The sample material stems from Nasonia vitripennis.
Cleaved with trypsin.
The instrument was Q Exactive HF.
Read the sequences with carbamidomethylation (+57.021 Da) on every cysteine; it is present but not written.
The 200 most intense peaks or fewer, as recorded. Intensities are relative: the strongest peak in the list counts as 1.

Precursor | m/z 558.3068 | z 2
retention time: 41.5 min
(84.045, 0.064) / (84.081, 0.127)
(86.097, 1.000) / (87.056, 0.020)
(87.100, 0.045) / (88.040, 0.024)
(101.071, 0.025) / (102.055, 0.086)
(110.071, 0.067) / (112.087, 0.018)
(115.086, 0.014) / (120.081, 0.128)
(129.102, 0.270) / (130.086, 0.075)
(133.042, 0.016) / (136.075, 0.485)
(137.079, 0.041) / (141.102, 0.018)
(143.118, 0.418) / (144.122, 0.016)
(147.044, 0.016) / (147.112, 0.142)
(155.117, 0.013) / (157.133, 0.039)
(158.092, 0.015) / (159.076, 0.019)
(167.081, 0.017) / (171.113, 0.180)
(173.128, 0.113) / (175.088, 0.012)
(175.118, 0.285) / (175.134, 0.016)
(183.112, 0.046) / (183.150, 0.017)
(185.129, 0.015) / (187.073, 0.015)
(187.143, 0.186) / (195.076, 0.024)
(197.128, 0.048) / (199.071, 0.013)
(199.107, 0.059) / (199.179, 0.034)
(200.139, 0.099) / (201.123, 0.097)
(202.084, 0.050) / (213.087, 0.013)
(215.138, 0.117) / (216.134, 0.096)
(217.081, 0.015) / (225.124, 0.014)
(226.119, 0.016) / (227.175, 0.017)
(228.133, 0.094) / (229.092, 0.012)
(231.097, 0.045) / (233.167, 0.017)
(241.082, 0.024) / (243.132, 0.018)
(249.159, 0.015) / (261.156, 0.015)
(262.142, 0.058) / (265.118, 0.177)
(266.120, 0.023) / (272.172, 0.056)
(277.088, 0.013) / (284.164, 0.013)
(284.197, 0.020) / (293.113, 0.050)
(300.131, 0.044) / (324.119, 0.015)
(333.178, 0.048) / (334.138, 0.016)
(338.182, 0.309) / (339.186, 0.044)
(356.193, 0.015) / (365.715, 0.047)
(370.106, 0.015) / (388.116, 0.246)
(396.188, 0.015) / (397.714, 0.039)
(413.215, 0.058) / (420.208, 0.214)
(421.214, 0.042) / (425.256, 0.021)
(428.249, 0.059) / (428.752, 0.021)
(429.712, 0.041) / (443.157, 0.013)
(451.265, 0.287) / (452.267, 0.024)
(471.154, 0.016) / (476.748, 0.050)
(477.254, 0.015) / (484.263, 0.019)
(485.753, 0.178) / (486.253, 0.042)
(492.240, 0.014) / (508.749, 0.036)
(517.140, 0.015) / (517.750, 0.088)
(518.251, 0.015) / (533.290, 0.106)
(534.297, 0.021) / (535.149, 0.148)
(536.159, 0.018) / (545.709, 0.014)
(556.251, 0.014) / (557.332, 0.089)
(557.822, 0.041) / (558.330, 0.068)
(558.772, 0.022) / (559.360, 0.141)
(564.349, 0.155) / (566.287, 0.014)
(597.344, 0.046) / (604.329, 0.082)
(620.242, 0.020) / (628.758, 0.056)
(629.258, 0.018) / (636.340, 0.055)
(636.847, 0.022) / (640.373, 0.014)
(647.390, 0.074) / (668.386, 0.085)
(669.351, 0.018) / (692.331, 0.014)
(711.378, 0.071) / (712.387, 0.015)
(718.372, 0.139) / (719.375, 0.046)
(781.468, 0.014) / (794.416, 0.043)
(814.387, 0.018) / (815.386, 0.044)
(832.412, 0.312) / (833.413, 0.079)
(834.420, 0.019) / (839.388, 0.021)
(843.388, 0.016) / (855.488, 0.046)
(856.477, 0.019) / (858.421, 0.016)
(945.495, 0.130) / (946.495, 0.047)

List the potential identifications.
GIINNAISADK (prob. 0.99)

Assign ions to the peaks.
m/z 84.081: K-NH3 immonium
m/z 86.097: L/I immonium
m/z 87.056: N immonium
m/z 87.100: L/I immonium iso1
m/z 88.040: D immonium
m/z 129.102: y1-H2O
m/z 130.086: y1-NH3
m/z 143.118: a2
m/z 144.122: a2 iso1
m/z 147.112: y1
m/z 171.113: b2
m/z 262.142: y2
m/z 284.197: b3
m/z 300.131: internal NNA
m/z 333.178: y3
m/z 413.215: internal INNA
m/z 420.208: y4
m/z 421.214: y4 iso1
m/z 533.290: y5
m/z 534.297: y5 iso1
m/z 566.287: b6-NH3
m/z 604.329: y6
m/z 718.372: y7
m/z 719.375: y7 iso1
m/z 815.386: y8-NH3
m/z 832.412: y8
m/z 833.413: y8 iso1
m/z 834.420: y8 iso2
m/z 945.495: y9
m/z 946.495: y9 iso1

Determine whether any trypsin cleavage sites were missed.
Count: 0.